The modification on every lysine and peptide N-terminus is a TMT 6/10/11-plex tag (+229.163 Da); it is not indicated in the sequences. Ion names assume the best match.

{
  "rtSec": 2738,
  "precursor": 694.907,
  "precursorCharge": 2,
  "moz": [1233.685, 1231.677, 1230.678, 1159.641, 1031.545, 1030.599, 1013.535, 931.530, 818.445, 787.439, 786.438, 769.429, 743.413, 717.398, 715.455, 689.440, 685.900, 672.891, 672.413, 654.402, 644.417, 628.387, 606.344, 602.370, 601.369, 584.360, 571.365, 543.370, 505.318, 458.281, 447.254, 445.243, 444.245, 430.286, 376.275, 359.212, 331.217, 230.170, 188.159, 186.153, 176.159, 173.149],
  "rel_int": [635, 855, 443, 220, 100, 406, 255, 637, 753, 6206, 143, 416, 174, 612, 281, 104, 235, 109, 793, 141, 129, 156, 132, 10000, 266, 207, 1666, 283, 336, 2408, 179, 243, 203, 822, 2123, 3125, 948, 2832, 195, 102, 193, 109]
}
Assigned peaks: 376.275 = y1, 505.318 = y2, 602.370 = y3, 717.398 = y4, 818.445 = y5, 931.530 = y6, 1030.599 = y7, 359.212 = b1, 458.281 = b2, 571.365 = b3, 672.413 = b4, 787.439 = b5, 1013.535 = b7, 584.360 = y3-18, 654.402 = b4-18, 769.429 = b5-18, 331.217 = a1, 430.286 = a2, 543.370 = a3, 644.417 = a4, 685.900 = prec-18^2, 230.170 = cleaved tag
Suggested sequence: EVLTDPEK
Estimated probability: 0.99
Competing matches: none
Modified residues: only the fixed ones
Formula: C56[13C]8H107N11[15N]2O20
Cleavages seen: 7 of 7
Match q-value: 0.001
Species: Drosophila melanogaster
Measured neutral mass: 1387.799 Da
Stretches of unproven order: none

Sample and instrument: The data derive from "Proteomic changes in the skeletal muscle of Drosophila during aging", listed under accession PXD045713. The sample originates from Drosophila melanogaster. The sample: run type: fraction series; strain: w1118; material: thorax (skeletal muscle), male; mixed conditions: age 1 week and 8 weeks; fraction: 3. The digestion used trypsin. Which instrument and fragmentation? Orbitrap Fusion and HCD.